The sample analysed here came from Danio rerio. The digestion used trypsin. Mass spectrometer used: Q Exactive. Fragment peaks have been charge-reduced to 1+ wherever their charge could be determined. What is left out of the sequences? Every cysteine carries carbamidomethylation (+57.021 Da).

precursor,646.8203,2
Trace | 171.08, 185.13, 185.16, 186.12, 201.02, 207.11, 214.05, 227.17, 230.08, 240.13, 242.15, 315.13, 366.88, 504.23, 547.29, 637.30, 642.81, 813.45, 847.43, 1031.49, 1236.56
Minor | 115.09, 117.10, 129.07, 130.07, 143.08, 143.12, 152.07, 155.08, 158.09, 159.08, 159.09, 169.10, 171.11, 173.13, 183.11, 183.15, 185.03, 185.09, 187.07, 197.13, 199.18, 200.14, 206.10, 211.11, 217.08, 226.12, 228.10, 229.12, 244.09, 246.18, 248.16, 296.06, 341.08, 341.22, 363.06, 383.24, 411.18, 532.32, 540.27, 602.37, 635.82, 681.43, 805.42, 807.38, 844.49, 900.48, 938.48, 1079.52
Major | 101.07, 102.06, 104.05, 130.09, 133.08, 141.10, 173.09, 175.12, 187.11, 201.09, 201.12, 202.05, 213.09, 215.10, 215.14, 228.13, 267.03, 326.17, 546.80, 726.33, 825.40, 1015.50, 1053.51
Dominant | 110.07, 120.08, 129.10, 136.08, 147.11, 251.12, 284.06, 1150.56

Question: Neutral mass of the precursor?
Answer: Multiplying (m/z − 1.00728) by 2 gives a neutral mass of 1291.626 Da.

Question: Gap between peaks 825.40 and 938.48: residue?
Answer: Gap 113.08: leucine or isoleucine (L/I), residue mass 113.08.

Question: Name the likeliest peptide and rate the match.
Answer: AAPDLVDAEYTK - confident, 99%

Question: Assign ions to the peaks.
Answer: 147.11 (y1), 248.16 (y2), 540.27 (y4), 726.33 (y6), 825.40 (y7), 938.48 (y8), 1053.51 (y9), 1150.56 (y10), 143.08 (b2), 240.13 (b3), 129.10 (y1-H2O), 130.09 (y1-NH3), 115.09 (a2), 102.06 (imm E), 136.08 (imm Y)